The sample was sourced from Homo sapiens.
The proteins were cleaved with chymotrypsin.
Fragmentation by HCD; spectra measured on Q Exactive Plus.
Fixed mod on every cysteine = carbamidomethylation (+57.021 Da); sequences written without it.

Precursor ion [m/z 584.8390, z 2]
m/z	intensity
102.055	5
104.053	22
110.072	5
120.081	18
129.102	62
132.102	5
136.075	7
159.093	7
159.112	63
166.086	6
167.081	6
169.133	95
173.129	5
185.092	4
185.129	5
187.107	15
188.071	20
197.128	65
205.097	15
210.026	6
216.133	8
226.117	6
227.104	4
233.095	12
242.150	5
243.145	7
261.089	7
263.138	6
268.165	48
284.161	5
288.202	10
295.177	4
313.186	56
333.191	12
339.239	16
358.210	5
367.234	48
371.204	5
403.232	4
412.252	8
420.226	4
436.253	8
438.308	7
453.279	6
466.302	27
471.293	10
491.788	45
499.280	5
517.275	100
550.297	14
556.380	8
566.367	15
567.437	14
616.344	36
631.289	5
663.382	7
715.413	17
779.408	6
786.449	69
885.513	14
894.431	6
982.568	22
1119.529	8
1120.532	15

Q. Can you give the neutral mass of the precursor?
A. Taking the proton mass 1.00728 off the m/z and then multiplying by 2 gives 1167.663 Da.

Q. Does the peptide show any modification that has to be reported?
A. No, there is none to report.

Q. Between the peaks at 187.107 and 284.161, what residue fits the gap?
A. The two peaks differ by 97.054; this matches proline (P), residue mass 97.053.

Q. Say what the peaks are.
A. 205.10 y1; 333.19 y2; 420.23 y3; 517.28 y4; 616.34 y5; 715.41 y6; 358.21 y6++; 786.45 y7; 885.51 y8; 982.57 y9; 491.79 y9++; 187.11 b2; 284.16 b3; 436.25 b5-H2O; 159.11 a2; 268.17 internal PVA; 295.18 internal PSK-H2O; 313.19 internal PSK; 367.23 internal VPVA; 412.25 internal VPSK; 466.30 internal PVAVV; 159.09 immonium W

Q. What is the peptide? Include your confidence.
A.
1. SVPVAVVPSKW [confident, 99%]

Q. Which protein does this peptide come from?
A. Guided entry of tail-anchored proteins factor 1 (GET1, O00258), residues 125 to 135.